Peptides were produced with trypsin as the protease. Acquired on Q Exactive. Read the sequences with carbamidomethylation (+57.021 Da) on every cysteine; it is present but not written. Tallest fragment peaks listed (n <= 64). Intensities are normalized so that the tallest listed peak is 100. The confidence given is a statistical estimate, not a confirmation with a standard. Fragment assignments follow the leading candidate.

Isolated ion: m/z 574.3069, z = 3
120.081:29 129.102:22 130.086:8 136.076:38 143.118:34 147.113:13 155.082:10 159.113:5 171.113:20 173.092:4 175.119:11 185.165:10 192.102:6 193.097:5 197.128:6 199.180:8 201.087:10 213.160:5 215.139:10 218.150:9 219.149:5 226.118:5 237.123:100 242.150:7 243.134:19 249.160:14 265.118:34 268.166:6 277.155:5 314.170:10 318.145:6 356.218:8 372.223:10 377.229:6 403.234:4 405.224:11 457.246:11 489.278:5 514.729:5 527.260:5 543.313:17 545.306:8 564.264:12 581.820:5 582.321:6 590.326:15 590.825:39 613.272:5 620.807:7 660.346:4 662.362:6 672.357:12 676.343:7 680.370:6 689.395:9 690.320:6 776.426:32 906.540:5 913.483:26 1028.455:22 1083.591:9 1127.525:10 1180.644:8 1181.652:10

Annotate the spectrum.
175.12: y_1 +R | 489.28: y_5 | 590.33: y_6 +T | 689.40: y_7 +V | 776.43: y_8 +S | 913.48: y_9 +H | 457.25: y_9 2+ | 1083.59: y_11 +GI | 1180.64: y_12 +P | 590.83: y_12 2+ | 672.36: y_13 2+ +Y | 265.12: b_2 +TY | 581.82: y_12-H2O 2+ | 237.12: a_2 | 143.12: internal-GI-CO | 155.08: internal-PG | 171.11: internal-GI | 249.16: internal-YI-CO | 268.17: internal-PGI | 277.16: internal-YI | 318.15: internal-YPG | 405.22: internal-PGIH | 136.08: Y immonium | 582.32: y_12-H2O 2+ M+1 | 1181.65: y_12 M+1

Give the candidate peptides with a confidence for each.
TYIYPGIHSVTVGGTR
Estimated confidence: 99%
Lower-ranked matches: none

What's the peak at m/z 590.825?
mz=590.825; ion=y_12 2+; description=the last 12 residues (PGIHSVTVGGTR), charge 2+

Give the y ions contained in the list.
y1, y5, y6, y7, y8, y9, y11, y12 and y13.

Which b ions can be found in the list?
b2.

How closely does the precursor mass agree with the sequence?
The mass error is +2.6 ppm, as the calculated m/z is 574.3054.